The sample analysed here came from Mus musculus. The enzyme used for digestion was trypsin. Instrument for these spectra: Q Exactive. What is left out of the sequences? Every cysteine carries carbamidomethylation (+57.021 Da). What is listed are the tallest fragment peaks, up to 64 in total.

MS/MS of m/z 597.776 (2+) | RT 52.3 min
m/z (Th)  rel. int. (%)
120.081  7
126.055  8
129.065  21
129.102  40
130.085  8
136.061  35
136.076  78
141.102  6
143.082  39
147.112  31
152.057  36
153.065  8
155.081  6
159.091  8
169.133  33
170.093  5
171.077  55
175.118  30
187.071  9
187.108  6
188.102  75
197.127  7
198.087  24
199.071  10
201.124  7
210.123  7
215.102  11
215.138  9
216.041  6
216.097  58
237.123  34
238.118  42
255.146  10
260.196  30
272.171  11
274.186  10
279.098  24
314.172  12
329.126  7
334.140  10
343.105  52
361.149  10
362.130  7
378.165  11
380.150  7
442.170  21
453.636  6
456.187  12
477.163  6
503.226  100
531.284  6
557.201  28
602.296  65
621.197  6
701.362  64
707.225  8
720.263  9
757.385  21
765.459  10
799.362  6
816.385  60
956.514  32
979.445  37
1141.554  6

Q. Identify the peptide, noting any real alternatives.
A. NTYDVVY(ph)LK (prob. 99%)

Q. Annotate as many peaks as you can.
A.
m/z 503.226: y3
m/z 136.076: Imm-Y
m/z 188.102: a2
m/z 602.296: y4
m/z 701.362: y5
m/z 816.385: y6
m/z 216.097: b2
m/z 343.105: int. VY(ph)
m/z 129.102: y1-H2O
m/z 979.445: y7
m/z 147.112: y1
m/z 260.196: y2
m/z 557.201: int. DVVY(ph)
m/z 198.087: b2-H2O
m/z 279.098: int. YD
m/z 442.170: int. VVY(ph)
m/z 456.187: int. VY(ph)L
m/z 314.172: int. DVV
m/z 215.102: int. DV
m/z 378.165: int. YDV
m/z 361.149: b3-H2O
m/z 199.071: b2-NH3
m/z 130.085: y1-NH3
m/z 362.130: b3-NH3
m/z 187.108: int. DV-CO
m/z 477.163: b4-NH3
m/z 216.041: Imm-Y(ph)
m/z 799.362: y6-NH3

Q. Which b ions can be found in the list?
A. b2.